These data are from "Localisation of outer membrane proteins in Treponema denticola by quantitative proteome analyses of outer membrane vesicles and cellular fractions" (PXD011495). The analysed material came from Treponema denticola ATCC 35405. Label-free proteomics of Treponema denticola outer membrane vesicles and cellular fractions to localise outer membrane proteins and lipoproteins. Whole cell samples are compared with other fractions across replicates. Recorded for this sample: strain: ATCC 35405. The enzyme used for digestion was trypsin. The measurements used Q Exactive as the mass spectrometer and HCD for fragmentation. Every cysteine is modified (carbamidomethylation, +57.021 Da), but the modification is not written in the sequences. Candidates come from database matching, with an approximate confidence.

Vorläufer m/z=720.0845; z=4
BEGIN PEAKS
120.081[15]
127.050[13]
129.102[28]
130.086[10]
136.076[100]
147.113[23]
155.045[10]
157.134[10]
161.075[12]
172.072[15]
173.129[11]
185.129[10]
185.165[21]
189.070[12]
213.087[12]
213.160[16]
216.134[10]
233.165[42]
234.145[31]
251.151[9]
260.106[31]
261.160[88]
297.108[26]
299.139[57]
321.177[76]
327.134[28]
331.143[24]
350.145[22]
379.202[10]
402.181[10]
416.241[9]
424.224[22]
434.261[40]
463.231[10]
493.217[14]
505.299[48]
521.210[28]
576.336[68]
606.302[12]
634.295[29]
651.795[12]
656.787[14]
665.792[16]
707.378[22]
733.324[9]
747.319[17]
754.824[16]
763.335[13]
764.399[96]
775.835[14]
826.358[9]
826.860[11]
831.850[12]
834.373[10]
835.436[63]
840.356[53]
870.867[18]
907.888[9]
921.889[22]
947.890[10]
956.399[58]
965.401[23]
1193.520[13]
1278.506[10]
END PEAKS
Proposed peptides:
  GNPDHIEASNASHYGEYSIAGMAALSSK	near certain, 99%
Modifications: none; Formula: C122H185N35O44S; Intensity explained: 71%; Backbone bonds with an ion: 21 of 27; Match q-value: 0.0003; From protein: Glycine reductase complex selenoprotein GrdB2 (grdB-2, Q73KU8); Location: 240-267; Taxon: Treponema denticola; Observed mass: 2876.309 Da; Residues whose order the peaks leave open: G1-N2, P3-H5, S9-S12
Identified fragments:
BEGIN PEAKS
120.081[15] ?
127.050[13] ?
129.102[28] y1-H2O+
130.086[10] y1-NH3+
136.076[100] imm Y
147.113[23] y1+
155.045[10] b2-NH3+
157.134[10] int IA-CO
161.075[12] int GM-CO
172.072[15] b2+
173.129[11] ?
185.129[10] int IA
185.165[21] ?
189.070[12] int GM
213.087[12] int PD
213.160[16] ?
216.134[10] y2-H2O+
233.165[42] ?
234.145[31] y2+
251.151[9] int HI
260.106[31] int AGM
261.160[88] ?
297.108[26] ?
299.139[57] ?
321.177[76] y3+
327.134[28] ?
331.143[24] int AGMA
350.145[22] int PDH
379.202[10] ?
402.181[10] ?
416.241[9] ?
424.224[22] ?
434.261[40] y4+
463.231[10] int PDHI
493.217[14] a5+
505.299[48] y5+
521.210[28] b5+
576.336[68] y6+
606.302[12] a6+
634.295[29] b6+
651.795[12] ?
656.787[14] b13-H2O++
665.792[16] b13++
707.378[22] y7+
733.324[9] ?
747.319[17] b14++
754.824[16] ?
763.335[13] b7+
764.399[96] y8+
775.835[14] b15++
826.358[9] ?
826.860[11] ?
831.850[12] b16-NH3++
834.373[10] b8+
835.436[63] y9+
840.356[53] b16++
870.867[18] ?
907.888[9] ?
921.889[22] b17++
947.890[10] ?
956.399[58] b18-H2O++
965.401[23] b18++
1193.520[13] b12+
1278.506[10] ?
END PEAKS